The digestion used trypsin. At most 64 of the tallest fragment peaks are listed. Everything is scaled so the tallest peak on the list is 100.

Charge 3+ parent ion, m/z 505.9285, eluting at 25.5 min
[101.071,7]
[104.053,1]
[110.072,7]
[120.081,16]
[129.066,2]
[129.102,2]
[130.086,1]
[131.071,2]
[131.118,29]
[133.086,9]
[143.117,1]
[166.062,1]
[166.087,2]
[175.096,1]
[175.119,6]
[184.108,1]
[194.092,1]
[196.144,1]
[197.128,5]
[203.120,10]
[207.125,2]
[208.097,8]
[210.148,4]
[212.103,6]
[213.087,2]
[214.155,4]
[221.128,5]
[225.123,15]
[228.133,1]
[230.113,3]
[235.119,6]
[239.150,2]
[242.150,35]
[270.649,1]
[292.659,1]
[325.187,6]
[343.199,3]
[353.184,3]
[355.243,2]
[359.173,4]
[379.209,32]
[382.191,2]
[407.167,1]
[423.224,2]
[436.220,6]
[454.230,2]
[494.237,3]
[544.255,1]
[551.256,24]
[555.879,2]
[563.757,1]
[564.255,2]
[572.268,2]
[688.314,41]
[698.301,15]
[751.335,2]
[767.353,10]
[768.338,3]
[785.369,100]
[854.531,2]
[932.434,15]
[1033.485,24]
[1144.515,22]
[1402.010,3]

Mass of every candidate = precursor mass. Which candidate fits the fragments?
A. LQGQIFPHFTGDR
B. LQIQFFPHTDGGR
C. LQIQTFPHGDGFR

Pick C, LQIQTFPHGDGFR. Tally of matched b and y ions: 2 for A, 3 for B and 9 for C.

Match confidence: high
Annotation: 101.071: Q immonium, 110.072: H immonium, 120.081: F immonium, 175.119: y1, 207.125: int. PH-28, 212.103: int. QT-18, 214.155: a2, 225.123: b2-17, 230.113: int. QT, 235.119: int. PH, 242.150: b2, 325.187: int. IQT-18, 343.199: int. IQT, 379.209: y3, 407.167: int. PHGD, 494.237: y4, 551.256: y5, 572.268: y10-18^2, 688.314: y6, 767.353: y7-18, 768.338: y7-17, 785.369: y7, 932.434: y8, 1033.485: y9, 1144.515: y10-17